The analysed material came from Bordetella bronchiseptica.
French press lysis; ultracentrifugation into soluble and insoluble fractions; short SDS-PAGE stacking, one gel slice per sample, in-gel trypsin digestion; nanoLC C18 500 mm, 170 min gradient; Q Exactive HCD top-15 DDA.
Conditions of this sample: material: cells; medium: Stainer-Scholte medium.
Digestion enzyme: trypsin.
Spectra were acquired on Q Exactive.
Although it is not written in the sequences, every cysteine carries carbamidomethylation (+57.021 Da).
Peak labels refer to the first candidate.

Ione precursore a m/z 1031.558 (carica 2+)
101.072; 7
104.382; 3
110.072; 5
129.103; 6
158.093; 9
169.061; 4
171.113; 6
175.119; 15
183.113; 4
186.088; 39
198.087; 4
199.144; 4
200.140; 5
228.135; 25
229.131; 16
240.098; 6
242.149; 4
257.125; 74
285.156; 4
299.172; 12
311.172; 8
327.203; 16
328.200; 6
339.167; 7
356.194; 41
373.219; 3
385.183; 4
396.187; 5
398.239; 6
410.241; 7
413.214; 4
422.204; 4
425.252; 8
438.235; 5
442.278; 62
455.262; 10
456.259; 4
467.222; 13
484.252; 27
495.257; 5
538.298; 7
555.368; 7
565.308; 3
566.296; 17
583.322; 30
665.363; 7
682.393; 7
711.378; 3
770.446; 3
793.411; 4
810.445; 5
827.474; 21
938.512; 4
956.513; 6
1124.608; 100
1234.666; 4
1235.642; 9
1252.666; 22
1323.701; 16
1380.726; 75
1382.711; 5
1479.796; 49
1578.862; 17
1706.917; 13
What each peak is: y1 +R at 175.119 | y4 +PGI at 442.278 | y5 +I at 555.368 | y7 +SQ at 770.446 | y8 +G at 827.474 | y9 +E at 956.513 | y11 +PA at 1124.608 | y12 +Q at 1252.666 | y13 +A at 1323.701 | y14 +G at 1380.726 | y15 +V at 1479.796 | y16 +V at 1578.862 | y17 +Q at 1706.917 | b2 +NA at 186.088 | b3 +A at 257.125 | b4 +V at 356.194 | b5 +Q at 484.252 | b6 +V at 583.322 | b7 +V at 682.393 | b9 +GA at 810.445 | b10 +Q at 938.512 | b13 +PAE at 1235.642 | y3-17 at 328.200 | y4-17 at 425.252 | y12-18 at 1234.666 | b2-17 at 169.061 | b3-17 at 240.098 | b4-17 at 339.167 | b5-17 at 467.222 | b6-18 at 565.308 | b6-17 at 566.296 | b7-17 at 665.363 | a2 at 158.093 | a3 at 229.131 | a5 at 456.259 | internal AV at 171.113 | internal VV at 199.144 | internal VQ-28 at 200.140 | internal VQ at 228.135 | internal QI at 242.149 | internal AVQ at 299.172 | internal VQV at 327.203 | internal AVQV at 398.239 | imm(Q) at 101.072
Possible sequences: {"NAAVQVVGAQPAEGSQIPGIR": 0.99}
Modified residues: none
Molecular formula: C88H148N28O29
Calculated mass: 2061.0967 Da
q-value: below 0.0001
Species: Bordetella bronchiseptica
Neutral mass: 2061.101 Da
Order not shown by the fragments: N1-A2, P11-A12, S15-Q16, P18-I20